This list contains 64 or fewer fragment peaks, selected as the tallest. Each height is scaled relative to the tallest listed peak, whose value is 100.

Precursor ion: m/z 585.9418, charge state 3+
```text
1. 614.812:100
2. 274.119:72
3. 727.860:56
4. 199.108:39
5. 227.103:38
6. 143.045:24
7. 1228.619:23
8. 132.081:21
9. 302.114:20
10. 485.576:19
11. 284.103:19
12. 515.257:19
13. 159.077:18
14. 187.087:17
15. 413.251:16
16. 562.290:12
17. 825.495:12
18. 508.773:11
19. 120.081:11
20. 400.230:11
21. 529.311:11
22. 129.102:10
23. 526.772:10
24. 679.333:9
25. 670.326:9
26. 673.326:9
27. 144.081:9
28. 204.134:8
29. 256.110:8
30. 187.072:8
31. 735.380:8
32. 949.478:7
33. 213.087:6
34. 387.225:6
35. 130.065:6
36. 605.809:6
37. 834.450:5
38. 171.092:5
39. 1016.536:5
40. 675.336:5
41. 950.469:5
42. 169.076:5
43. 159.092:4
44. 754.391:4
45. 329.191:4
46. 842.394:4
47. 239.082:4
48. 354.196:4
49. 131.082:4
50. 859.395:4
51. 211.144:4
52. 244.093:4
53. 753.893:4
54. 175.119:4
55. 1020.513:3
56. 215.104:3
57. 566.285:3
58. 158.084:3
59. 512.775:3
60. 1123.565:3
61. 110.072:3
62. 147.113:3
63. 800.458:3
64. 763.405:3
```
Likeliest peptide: DWPEPDSEERKPLAS
Assignment confidence: good, 90%
Other candidates: nothing close
Precursor mass error: -4.3 ppm
Intensity explained: 59%
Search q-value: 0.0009
Species: Burkholderia thailandensis
Measured neutral mass: 1754.804 Da
Residues the ladder does not order: D1-W2, S7-E8, E9-K11, P12-S15
Identified fragments:
mz,ion
159.077,y2-H2O
159.092,imm. W
199.108,PE-CO internal
211.144,PL internal
213.087,PD internal
227.103,PE internal
274.119,a2
284.103,b2-H2O
302.114,b2
387.225,y4
485.576,y13 3+
508.773,y9 2+
566.285,y10 2+
605.809,y11-H2O 2+
614.812,y11 2+
670.326,y12-H2O 2+
679.333,y12 2+
727.860,y13 2+
800.458,y7
1016.536,y9
1228.619,y11

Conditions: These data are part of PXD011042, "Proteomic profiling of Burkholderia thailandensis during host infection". Species listed for the study: Homo sapiens and Burkholderia thailandensis. Click reaction with biotin-alkyne and streptavidin enrichment; short SDS-PAGE lane cut into 10 bands, in-gel trypsin digestion; nanoLC C18 coupled to Q Exactive, data-dependent top-15, label-free spectral counting. Peptides were generated by digestion with trypsin. Acquisition was done on Q Exactive.